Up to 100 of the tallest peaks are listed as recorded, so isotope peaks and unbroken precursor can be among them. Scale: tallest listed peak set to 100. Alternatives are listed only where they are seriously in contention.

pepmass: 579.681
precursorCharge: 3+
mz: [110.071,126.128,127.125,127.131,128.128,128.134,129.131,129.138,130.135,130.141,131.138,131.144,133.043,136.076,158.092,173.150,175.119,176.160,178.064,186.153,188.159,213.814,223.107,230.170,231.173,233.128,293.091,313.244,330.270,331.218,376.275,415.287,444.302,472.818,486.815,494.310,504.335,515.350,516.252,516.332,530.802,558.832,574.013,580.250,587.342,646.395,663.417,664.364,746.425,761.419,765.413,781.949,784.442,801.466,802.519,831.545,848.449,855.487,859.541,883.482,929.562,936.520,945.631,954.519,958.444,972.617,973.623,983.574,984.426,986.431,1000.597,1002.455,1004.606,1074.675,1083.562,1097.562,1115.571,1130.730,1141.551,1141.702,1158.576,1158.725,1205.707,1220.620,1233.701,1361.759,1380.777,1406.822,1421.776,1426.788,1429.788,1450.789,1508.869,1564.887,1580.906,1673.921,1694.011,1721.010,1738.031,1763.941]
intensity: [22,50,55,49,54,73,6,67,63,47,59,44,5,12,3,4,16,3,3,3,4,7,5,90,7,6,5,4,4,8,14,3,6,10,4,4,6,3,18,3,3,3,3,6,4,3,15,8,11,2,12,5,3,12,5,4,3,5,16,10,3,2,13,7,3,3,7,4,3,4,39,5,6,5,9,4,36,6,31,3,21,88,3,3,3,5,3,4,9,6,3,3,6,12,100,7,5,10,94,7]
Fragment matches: 376.275 = y1 +K[+229.1629], 504.335 = y2 +Q, 664.364 = y3 +C[+57.0215], 765.413 = y4 +T, 1406.822 = y8, 331.218 = b1 +[+229.1629]-T, 802.519 = b3 +K[+229.1629]N, 859.541 = b4 +G, 972.617 = b5 +I, 486.815 = b5 2+, 1233.701 = b7 +TC[+57.0215], 1361.759 = b8 +Q, 831.545 = a4, 1205.707 = a7, 133.043 = immonium C(cam), 230.170 = tag ion, 126.128 = reporter ion, 127.125 = reporter ion, 127.131 = reporter ion, 128.128 = reporter ion, 128.134 = reporter ion, 129.131 = reporter ion, 129.138 = reporter ion, 130.135 = reporter ion, 130.141 = reporter ion, 131.138 = reporter ion, 131.144 = reporter ion, 231.173 = tag ion 13C
Interpretation: [+229.1629]-TK[+229.1629]NGITC[+57.0215]QK[+229.1629] (probable)
Modified residues: a TMT 6/10/11-plex tag on the N-terminus, a TMT 6/10/11-plex tag on K2, carbamidomethylation on C7 and a TMT 6/10/11-plex tag on K9
Monoisotopic mass: 1736.0223 Da
Backbone bonds with an ion: 7 of 8
From protein: Plasminogen (PLG, P00747)
Protein's organism: Homo sapiens
Neutral mass: 1736.021 Da
Order not shown by the fragments: K2-N3

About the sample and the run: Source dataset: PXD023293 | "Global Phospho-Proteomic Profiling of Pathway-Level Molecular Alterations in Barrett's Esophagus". This one is from Homo sapiens. The sample: material: esophageal biopsy; multiplexed: Barrett's esophagus, paired adjacent normal and non-Barrett's control biopsies. The enzyme used for digestion was trypsin. The instrument was Q Exactive HF-X. These are deconvoluted peaks, so an ion of higher charge, the precursor included, can appear at its 1+ m/z.